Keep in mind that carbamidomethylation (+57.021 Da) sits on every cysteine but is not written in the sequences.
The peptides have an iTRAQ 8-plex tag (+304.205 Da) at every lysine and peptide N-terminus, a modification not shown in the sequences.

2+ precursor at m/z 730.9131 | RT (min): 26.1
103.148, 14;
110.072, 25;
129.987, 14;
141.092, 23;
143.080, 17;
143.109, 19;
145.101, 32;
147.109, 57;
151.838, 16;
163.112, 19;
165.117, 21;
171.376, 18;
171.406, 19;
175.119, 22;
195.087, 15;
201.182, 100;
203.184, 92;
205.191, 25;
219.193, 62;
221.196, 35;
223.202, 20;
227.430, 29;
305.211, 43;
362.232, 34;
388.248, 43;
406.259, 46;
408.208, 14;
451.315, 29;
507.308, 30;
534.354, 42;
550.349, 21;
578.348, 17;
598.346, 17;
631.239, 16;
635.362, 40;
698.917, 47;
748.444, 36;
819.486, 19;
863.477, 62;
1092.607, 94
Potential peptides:
1. TTAGLDM[Oxidation]K [confident]
PTMs: oxidation on M7
Backbone bonds with an ion: 7 of 7
Precursor neutral mass: 1459.812 Da
Stretches of unproven order: none
Peak assignments:
intact tag	305.211
b1	406.259
y1	451.315
b2	507.308
y2-64	534.354
a3	550.349
b3	578.348
y2	598.346
b4	635.362
precursor-64(2+)	698.917
b5	748.444
y5-64	819.486
b6	863.477

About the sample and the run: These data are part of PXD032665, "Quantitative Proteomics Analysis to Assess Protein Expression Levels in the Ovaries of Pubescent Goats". The sample material stems from Capra hircus. The sample: strain: Anhui white goat; material: ovary; itraq mix: prepubertal and pubertal ovaries. Protease for the digest: trypsin. Instrument for these spectra: Q Exactive HF.